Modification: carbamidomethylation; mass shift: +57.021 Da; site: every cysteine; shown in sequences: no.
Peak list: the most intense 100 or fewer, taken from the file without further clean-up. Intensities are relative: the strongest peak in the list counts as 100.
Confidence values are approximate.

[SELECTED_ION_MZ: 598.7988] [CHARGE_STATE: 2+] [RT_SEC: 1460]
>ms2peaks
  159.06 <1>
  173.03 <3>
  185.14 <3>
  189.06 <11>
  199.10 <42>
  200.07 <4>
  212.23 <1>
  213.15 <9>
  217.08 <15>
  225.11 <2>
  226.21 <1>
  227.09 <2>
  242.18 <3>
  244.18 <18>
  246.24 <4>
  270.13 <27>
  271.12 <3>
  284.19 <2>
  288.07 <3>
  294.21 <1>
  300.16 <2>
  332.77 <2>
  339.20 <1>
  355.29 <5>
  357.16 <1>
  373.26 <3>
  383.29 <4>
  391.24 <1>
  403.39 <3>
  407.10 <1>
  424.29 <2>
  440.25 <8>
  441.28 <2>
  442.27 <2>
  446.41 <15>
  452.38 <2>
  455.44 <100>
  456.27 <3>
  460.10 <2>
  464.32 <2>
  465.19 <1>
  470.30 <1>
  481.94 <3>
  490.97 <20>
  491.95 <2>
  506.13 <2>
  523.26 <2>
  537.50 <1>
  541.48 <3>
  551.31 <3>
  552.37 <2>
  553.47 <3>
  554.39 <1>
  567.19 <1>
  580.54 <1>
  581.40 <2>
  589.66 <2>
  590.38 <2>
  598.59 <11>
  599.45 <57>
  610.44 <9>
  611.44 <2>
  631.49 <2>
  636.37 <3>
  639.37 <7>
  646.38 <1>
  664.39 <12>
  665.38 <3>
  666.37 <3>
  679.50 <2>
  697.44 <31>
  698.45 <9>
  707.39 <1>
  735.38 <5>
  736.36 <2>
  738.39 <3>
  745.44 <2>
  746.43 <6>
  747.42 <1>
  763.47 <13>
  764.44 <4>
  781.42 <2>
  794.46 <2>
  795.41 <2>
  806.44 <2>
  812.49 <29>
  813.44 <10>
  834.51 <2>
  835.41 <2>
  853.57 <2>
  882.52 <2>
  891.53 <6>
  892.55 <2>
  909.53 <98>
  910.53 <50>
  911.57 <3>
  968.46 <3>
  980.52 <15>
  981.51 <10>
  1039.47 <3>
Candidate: DTAPDSGLGHVK (99%)
PTMs: none
Chemical formula: C50H81N15O19
Calculated monoisotopic mass: 1195.5833 Da
Error: -0.2 ppm
Bonds covered: 9 of 11
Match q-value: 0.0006
Observed mass: 1195.583 Da
Peaks accounted for: 246.24 y2; 383.29 y3; 440.25 y4; 553.47 y5; 610.44 y6; 697.44 y7; 812.49 y8; 909.53 y9; 455.44 y9++; 980.52 y10; 490.97 y10++; 217.08 b2; 288.07 b3; 679.50 y7-H2O; 794.46 y8-H2O; 891.53 y9-H2O; 446.41 y9-H2O++; 199.10 b2-H2O; 270.13 b3-H2O; 189.06 a2; 441.28 y4 M+1; 554.39 y5 M+1; 611.44 y6 M+1; 698.45 y7 M+1; 813.44 y8 M+1; 910.53 y9 M+1; 981.51 y10 M+1

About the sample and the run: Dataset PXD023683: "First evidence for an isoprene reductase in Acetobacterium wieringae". Sample conditions: organism: enrichment culture (Acetobacterium wieringae and Comamonas sp.); material: cells; medium: H2/bicarbonate minimal medium; treatment: isoprene; time: 10 days. The sample was digested using trypsin. The instrument was Orbitrap Fusion Lumos, and the fragmentation method was HCD. Fragment m/z values are accurate only to about 0.5.